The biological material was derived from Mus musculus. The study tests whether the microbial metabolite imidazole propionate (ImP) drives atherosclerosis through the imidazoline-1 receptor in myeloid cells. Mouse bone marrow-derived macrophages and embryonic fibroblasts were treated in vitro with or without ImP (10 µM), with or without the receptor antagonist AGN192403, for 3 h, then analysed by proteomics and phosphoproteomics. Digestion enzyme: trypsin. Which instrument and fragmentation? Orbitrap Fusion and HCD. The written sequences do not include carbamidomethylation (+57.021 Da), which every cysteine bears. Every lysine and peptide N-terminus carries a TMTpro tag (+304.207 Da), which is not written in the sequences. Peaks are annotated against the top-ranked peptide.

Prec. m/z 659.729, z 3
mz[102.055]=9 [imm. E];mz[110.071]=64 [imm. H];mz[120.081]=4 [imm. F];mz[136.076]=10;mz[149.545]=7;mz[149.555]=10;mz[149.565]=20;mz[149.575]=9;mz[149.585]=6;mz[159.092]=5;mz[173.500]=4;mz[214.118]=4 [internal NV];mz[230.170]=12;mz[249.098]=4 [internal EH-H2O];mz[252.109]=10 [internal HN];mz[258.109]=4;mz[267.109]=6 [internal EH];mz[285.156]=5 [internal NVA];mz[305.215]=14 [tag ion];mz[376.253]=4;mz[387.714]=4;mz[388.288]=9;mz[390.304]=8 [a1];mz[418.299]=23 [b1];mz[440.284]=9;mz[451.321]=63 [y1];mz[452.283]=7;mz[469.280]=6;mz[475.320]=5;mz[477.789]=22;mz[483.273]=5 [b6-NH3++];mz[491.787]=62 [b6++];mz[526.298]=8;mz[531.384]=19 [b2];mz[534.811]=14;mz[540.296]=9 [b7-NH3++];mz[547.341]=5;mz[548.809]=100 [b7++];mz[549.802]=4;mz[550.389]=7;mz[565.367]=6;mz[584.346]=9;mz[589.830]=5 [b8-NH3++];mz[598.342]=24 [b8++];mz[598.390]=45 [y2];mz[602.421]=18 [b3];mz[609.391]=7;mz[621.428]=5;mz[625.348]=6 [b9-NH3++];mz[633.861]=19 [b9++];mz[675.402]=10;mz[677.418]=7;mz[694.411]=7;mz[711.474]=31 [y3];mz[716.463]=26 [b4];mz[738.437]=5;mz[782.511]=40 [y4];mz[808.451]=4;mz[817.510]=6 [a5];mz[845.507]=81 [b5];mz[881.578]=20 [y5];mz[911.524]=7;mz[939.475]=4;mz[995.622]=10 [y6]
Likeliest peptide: ILANEHNVALFK [high]
Modifications: only the fixed ones
Molecular formula: C79[13C]14H151N19[15N]4O23
Calculated monoisotopic mass: 1976.1704 Da
Bonds covered: 11 of 11
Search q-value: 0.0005
Source protein: Importin-5 (Ipo5, Q8BKC5)
Position in protein: 201-212
Species: Mus musculus
Measured neutral mass: 1976.165 Da
Order not fixed by the main ion series: none